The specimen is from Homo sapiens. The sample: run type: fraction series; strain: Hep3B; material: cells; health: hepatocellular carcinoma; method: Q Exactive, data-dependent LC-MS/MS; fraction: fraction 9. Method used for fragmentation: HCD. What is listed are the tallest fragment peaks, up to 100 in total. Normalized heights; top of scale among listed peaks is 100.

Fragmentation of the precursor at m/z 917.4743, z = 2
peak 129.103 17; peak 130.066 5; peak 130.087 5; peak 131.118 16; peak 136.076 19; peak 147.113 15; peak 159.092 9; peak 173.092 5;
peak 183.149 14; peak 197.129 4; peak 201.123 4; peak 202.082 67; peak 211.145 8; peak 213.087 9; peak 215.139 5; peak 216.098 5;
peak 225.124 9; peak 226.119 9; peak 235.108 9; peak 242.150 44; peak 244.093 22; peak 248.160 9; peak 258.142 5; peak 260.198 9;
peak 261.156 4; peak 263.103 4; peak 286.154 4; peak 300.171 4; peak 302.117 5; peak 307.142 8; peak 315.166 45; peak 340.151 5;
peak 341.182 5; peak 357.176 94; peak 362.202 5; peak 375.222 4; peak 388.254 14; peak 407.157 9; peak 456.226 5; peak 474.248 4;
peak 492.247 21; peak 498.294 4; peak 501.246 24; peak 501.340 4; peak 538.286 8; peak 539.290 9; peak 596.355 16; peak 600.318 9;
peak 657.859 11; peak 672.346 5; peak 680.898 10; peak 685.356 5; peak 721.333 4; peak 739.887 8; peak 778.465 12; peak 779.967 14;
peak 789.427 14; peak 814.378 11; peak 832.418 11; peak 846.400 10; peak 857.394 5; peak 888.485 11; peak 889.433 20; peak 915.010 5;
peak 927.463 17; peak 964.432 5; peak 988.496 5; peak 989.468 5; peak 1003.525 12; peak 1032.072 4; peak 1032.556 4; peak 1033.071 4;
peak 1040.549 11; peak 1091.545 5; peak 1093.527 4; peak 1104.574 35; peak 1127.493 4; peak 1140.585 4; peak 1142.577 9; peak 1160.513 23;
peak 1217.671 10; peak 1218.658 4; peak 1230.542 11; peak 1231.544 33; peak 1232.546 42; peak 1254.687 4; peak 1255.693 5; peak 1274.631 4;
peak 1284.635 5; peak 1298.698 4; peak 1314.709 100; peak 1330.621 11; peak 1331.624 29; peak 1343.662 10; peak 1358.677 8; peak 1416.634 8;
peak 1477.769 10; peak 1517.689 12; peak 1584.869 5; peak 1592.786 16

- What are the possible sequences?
  LQDYPITDVC(+57.02)QILQK [99%]

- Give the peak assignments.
  y1-H2O (129.103) | y1-NH3 (130.087) | Y immonium (136.076) | y1 (147.113) | b2-NH3 (225.124) | b2 (242.150) | y2-NH3 (258.142) | b3-NH3 (340.151) | b3 (357.176) | y3 (388.254) | internal-QDY (407.157) | internal-VC(+57.02)QI (501.246) | y4 (501.340) | y10-H2O++ (600.318) | y11++ (657.859) | y6 (789.427) | y7 (888.485) | y8 (1003.525) | y9 (1104.574) | y10 (1217.671) | y11 (1314.709) | y12 (1477.769) | y13 (1592.786)

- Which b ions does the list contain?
  b2 and b3.

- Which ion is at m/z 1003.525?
  The peak at m/z 1003.525 is y8: the last 8 residues (DVCQILQK), charge 1+.